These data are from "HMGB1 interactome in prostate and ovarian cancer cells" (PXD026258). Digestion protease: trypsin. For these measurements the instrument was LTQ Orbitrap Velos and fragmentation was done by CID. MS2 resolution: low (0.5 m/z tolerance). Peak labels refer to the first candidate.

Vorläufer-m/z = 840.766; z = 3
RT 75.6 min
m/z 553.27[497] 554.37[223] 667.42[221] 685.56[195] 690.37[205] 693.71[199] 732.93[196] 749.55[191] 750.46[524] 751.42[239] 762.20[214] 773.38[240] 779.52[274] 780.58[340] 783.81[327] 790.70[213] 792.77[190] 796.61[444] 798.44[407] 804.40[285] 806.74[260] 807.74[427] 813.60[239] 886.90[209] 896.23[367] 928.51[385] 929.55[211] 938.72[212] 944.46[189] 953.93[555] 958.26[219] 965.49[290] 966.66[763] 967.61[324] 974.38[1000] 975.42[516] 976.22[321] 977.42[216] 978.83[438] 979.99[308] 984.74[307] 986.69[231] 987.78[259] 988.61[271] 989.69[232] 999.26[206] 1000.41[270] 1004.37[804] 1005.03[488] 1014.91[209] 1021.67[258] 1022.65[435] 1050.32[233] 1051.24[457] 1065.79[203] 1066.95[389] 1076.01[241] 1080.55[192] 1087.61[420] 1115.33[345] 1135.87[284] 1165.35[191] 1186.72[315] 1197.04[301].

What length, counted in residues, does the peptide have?
Residue count: 20.

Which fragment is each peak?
[(553.27, "y4"), (554.37, "y4 13C"), (693.71, "y11²⁺ or b11²⁺"), (750.46, "b12²⁺"), (779.52, "y6"), (807.74, "y13²⁺ or b13²⁺"), (984.74, "b16²⁺"), (1021.67, "y8"), (1115.33, "y18²⁺"), (1197.04, "y19²⁺")]

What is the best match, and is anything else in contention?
{"KYEETQKEVHNLNQLLYSQR": 0.99}